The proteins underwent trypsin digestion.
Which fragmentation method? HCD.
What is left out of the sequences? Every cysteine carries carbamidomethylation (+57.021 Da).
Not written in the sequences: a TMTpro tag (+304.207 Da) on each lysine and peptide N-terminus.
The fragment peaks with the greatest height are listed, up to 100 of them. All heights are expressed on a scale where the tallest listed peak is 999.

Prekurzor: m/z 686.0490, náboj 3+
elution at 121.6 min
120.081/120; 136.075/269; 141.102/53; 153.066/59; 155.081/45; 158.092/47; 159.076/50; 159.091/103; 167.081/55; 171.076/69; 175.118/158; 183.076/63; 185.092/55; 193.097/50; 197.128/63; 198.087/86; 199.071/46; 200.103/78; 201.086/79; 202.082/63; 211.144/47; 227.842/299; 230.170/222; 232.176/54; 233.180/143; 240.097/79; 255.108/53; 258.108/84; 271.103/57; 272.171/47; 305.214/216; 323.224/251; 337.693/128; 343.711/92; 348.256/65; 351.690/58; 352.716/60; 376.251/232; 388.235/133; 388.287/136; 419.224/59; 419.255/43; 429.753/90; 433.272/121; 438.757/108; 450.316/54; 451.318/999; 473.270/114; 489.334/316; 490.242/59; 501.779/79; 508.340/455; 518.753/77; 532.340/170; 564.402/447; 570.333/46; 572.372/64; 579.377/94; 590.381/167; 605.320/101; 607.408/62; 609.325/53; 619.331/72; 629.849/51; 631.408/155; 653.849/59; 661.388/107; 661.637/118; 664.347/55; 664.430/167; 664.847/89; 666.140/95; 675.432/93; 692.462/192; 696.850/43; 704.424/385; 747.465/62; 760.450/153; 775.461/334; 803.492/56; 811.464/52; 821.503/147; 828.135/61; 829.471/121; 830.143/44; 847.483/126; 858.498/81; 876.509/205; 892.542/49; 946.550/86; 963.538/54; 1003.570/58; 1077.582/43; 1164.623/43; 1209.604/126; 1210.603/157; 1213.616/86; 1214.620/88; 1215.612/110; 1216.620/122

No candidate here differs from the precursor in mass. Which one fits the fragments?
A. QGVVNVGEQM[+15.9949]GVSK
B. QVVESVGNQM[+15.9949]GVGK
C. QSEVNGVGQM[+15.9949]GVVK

Chosen: B (QVVESVGNQM[+15.9949]GVGK).

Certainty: 99%
Ion assignments: 451.318 y1, 508.340 y2, 607.408 y3, 664.430 y4, 811.464 y5, 433.272 b1, 532.340 b2, 631.408 b3, 760.450 b4, 847.483 b5, 946.550 b6, 1003.570 b7, 590.381 y3-NH3, 747.465 y5-CH4SO, 829.471 b5-H2O, 305.214 cleaved tag